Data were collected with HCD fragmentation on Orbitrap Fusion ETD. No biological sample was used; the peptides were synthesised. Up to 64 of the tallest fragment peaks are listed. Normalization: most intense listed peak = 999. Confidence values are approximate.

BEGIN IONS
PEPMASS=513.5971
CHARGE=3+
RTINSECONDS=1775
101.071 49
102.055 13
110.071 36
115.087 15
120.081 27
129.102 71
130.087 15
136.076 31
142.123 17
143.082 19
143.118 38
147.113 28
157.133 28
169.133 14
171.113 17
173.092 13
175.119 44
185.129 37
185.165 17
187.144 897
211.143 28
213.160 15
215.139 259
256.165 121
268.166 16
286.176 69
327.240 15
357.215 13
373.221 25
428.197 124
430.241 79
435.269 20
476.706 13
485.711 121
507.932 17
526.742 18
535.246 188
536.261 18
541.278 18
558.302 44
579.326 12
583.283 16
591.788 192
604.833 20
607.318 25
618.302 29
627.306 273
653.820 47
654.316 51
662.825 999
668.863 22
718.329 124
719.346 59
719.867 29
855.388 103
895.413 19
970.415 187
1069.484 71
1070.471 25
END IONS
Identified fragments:
| m/z | ion |
|---|---|
| 175.119 | y1 |
| 373.221 | y3 |
| 430.241 | y4 |
| 558.302 | y5 |
| 718.329 | y6 |
| 855.388 | y7 |
| 428.197 | y7^2 |
| 970.415 | y8 |
| 485.711 | y8^2 |
| 1069.484 | y9 |
| 535.246 | y9^2 |
| 591.788 | y10^2 |
| 627.306 | y11^2 |
| 662.825 | y12^2 |
| 215.139 | b2 |
| 286.176 | b3 |
| 357.215 | b4 |
| 541.278 | y5-17 |
| 476.706 | y8-18^2 |
| 618.302 | y11-18^2 |
| 653.820 | y12-18^2 |
| 654.316 | y12-17^2 |
| 268.166 | b3-18 |
| 187.144 | a2 |
| 115.087 | internal AA-28 |
| 143.082 | internal AA |
| 157.133 | internal LA-28 |
| 185.129 | internal LA |
| 185.165 | internal LV-28 |
| 213.160 | internal LV |
| 256.165 | internal LAA |
| 101.071 | imm Q |
| 110.071 | imm H |
| 1070.471 | y9 M+1 |
Suggested sequence: TLAALVDHC(cam)QGPTR, 99%
Cleavages seen: 11 of 13 | Precursor neutral mass: 1537.769 Da